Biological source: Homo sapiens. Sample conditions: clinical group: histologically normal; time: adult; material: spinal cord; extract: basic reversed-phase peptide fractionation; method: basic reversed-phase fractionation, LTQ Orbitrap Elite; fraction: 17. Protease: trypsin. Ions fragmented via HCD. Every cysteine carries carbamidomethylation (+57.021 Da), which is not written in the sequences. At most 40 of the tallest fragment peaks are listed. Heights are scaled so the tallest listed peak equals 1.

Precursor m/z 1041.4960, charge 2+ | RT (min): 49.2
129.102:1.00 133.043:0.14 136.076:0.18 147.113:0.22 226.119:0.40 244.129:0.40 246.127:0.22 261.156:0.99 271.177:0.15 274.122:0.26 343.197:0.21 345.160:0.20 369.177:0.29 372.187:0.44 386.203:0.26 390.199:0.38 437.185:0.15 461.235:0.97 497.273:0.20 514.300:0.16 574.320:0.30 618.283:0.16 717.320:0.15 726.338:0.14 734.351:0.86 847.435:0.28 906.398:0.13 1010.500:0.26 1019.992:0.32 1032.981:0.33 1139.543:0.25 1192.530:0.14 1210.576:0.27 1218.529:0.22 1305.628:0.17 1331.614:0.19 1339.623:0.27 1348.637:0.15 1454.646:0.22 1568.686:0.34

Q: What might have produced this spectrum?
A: (carb)-KVDKNDEAEYICIAENK
Posterior probability: 99%

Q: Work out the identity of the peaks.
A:
y1+ 147.113
y2+ 261.156
y3+ 390.199
y4+ 461.235
y5+ 574.320
y6+ 734.351
y7+ 847.435
y8+ 1010.500
y9+ 1139.543
y10+ 1210.576
y11+ 1339.623
y12+ 1454.646
y13+ 1568.686
b2+ 271.177
b3+ 386.203
b4+ 514.300
b10++ 618.283
b11+ 1348.637
y1-H2O+ 129.102
y2-NH3+ 244.129
y3-H2O+ 372.187
y6-NH3+ 717.320
b3-NH3+ 369.177
b4-NH3+ 497.273
b6-NH3+ 726.338
b10-NH3+ 1218.529
b11-NH3+ 1331.614
p-NH3++ 1032.981
internal IC-CO 246.127
internal IC 274.122
internal VDK 343.197
internal CIA 345.160
internal YIC 437.185
immonium C(cam) 133.043
immonium Y 136.076

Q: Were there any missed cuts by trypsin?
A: Count: 2. Location: after K1 and K4.

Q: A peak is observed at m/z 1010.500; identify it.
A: That peak, m/z 1010.500, is y8+: the last 8 residues (YICIAENK), charge 1+.